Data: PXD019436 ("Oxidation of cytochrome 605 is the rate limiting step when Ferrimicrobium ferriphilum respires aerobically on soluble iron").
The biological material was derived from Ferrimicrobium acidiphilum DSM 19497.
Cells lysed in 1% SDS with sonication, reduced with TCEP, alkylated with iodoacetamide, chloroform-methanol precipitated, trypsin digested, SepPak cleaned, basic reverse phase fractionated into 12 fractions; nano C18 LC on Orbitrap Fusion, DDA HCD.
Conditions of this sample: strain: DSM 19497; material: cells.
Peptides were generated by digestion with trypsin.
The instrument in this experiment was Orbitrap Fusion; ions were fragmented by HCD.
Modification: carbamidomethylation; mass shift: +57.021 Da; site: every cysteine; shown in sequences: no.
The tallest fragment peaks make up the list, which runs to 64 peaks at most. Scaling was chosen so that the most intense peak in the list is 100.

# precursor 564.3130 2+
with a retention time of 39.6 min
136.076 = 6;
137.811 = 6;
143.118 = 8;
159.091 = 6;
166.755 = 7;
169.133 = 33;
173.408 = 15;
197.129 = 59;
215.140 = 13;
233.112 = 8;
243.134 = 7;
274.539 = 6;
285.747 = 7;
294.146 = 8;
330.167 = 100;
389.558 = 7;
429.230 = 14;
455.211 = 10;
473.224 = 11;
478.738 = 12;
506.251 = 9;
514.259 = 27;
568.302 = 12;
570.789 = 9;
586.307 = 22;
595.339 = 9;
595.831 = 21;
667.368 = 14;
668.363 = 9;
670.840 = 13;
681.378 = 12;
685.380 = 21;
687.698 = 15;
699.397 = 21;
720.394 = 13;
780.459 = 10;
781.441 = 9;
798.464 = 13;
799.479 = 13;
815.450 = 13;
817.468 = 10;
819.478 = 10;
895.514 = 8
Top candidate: LEETILVPVD (0.99)
Calculated monoisotopic mass: 1126.6122 Da; Precursor mass error: -0.6 ppm; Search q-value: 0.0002; Protein match: ATP synthase gamma chain (atpG, A0A0D8FW94); Location: 181-190; Taxon: Ferrimicrobium acidiphilum; Neutral mass: 1126.611 Da; Residues whose order the peaks leave open: L1-E2, E3-T4, V9-D10
Identified fragments: 215.140 = a2; 233.112 = y2; 243.134 = b2; 330.167 = y3; 429.230 = y4; 455.211 = b4-H2O; 473.224 = b4; 568.302 = b5-H2O; 586.307 = b5; 681.378 = b6-H2O; 699.397 = b6; 780.459 = b7-H2O; 798.464 = b7; 895.514 = b8